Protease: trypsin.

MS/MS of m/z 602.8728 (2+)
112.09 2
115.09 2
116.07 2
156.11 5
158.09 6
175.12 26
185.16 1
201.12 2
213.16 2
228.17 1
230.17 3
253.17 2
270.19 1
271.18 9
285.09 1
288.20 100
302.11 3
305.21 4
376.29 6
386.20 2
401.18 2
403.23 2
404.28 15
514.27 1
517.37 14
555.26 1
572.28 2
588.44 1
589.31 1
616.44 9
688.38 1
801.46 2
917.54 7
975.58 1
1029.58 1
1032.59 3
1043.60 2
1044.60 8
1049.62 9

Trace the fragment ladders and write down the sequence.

Neutral mass 1203.731 Da (precursor m/z 602.8728, 2+).

y series read C-terminus first; origin at water plus a proton (19.018):
y1 175.12: +156.10 = R
y2 288.20: +113.08 = L/I
y3 403.23: +115.03 = D
y4 589.31: +186.08 = W
y5 688.38: +99.07 = V
y6 801.46: +113.08 = L/I
Step from the last y ion to MH+: 403.28 = V with the terminal +304.21

The b-ion series, read from the N-terminus, with a start of 1.007 (one proton):
b1 404.28: +403.27 = V with the terminal +304.21
b2 517.37: +113.09 = L/I
b3 616.44: +99.07 = V
b5 917.54: +301.10 = possibly D + W (order not shown)
The whole peptide (MH+ - H2O) lies 269.19 above the last b ion, matching possibly L/I + R (order not shown)

The peptide in the match is (+304.21)-VLVWDLR, at 1203.730 Da by calculation. The ladders do not distinguish L from I.

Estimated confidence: very strong
Ions assigned: 288.20 is y2 | 175.12 is y1 | 404.28 is b1 | 517.37 is b2 | 616.44 is b3 | 271.18 is y2-NH3 | 917.54 is b5 | 376.29 is a1 | 158.09 is y1-NH3 | 305.21 is cleaved tag | 302.11 is internal-WD | 801.46 is y6 | 213.16 is internal-LV | 386.20 is y3-NH3 | 572.28 is y4-NH3 | 401.18 is internal-VWD | 112.09 is imm R-NH3 | 403.23 is y3 | 514.27 is internal-LVWD | 185.16 is internal-LV-CO | 589.31 is y4 | 588.44 is a3 | 270.19 is y2-H2O | 688.38 is y5